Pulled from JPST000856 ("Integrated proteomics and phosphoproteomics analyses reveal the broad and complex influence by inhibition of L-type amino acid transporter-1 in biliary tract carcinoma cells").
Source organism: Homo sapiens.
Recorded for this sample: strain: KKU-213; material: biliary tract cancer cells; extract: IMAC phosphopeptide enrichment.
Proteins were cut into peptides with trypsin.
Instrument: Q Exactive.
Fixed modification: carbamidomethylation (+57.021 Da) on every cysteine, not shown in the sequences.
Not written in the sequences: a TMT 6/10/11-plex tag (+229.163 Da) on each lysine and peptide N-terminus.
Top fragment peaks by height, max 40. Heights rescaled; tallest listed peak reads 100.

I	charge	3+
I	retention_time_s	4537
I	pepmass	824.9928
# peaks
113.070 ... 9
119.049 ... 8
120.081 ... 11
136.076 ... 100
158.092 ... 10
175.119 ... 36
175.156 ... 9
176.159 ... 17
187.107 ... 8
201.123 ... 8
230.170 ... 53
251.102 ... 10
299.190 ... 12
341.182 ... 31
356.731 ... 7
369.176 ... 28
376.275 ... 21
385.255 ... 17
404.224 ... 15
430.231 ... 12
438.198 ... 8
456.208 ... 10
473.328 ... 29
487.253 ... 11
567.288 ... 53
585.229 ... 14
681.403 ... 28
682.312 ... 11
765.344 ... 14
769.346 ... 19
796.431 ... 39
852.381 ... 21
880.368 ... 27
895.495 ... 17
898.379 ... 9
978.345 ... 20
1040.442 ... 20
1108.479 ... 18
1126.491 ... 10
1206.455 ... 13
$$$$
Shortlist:
1) S[+79.9663]MGYDDLDYGM[+15.9949]MSDYGTAR (50%)
2) S[+79.9663]MGYDDLDYGMM[+15.9949]SDYGTAR (45%)
Taxon: Homo sapiens; Measured neutral mass: 2471.957 Da
Ion assignments (top candidate):
Y immonium: 136.08
y1-NH3: 158.09
y1: 175.12
intact tag: 230.17
a1: 369.18
y4: 404.22
b2-H3PO4: 430.23
b3-H3PO4: 487.25
y5: 567.29
b3: 585.23
y6: 682.31
b5-H3PO4: 765.34
y7: 769.35
b6-H3PO4: 880.37
b6: 978.35
y10-CH4SO: 1040.44
b8-H3PO4: 1108.48
b8: 1206.46